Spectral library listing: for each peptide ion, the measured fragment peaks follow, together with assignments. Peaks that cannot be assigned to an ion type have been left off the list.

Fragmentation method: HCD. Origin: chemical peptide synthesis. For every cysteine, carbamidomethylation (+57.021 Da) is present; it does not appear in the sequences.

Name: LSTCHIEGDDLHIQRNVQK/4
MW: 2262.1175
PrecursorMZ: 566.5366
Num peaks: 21
129.102 41 y(1)-H2O
147.113 21 y(1)
173.128 92 a(2)
201.123 98 b(2)
443.267 15 y(7)²⁺
562.035 76 p-H2O⁴⁺
562.285 93 p-NH3⁴⁺
568.338 136 y(9)²⁺
599.261 21 b(5)
601.314 56 y(15)³⁺
625.854 25 y(10)²⁺
654.659 73 y(16)³⁺
688.341 583 y(17)³⁺
711.875 70 y(12)²⁺
717.351 999 y(18)³⁺
767.890 12 y(13)-NH3²⁺
772.440 17 y(6)
776.398 96 y(13)²⁺
832.938 52 y(14)²⁺
901.468 40 y(15)²⁺
901.970 49 y(15)²⁺ M+1
Probability: 99%